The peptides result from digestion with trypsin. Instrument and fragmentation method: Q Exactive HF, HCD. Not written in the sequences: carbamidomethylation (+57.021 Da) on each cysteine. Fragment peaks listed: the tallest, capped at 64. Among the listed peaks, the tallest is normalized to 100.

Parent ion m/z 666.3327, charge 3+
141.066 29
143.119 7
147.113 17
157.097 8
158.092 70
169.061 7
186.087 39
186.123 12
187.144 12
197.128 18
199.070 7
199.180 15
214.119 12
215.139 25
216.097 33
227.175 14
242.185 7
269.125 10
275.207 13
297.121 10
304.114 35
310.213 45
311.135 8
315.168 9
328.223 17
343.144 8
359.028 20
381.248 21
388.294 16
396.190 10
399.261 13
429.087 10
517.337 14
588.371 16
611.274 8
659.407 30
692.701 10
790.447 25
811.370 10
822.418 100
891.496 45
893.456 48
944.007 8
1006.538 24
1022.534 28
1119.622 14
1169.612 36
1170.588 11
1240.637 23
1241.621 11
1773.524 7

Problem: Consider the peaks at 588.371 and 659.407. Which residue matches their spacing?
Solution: Observed difference: 71.036. Matching residue: alanine (A). Residue mass: 71.037.

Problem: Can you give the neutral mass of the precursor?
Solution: The expression (m/z − 1.00728) × 3 evaluates to 1995.976 Da.

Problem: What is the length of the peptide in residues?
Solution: Length: 18 residues.

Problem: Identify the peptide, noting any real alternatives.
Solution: NATNVEQAFMTMAAEIKK
Probability correct: 99%

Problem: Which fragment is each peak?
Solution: 147.113 (y1) | 158.092 (a2) | 169.061 (b2-17) | 186.087 (b2) | 269.125 (b3-18) | 275.207 (y2) | 315.168 (int TNV) | 388.294 (y3) | 517.337 (y4) | 588.371 (y5) | 611.274 (b6-18) | 659.407 (y6) | 790.447 (y7) | 891.496 (y8) | 1022.534 (y9) | 1169.612 (y10) | 1240.637 (y11)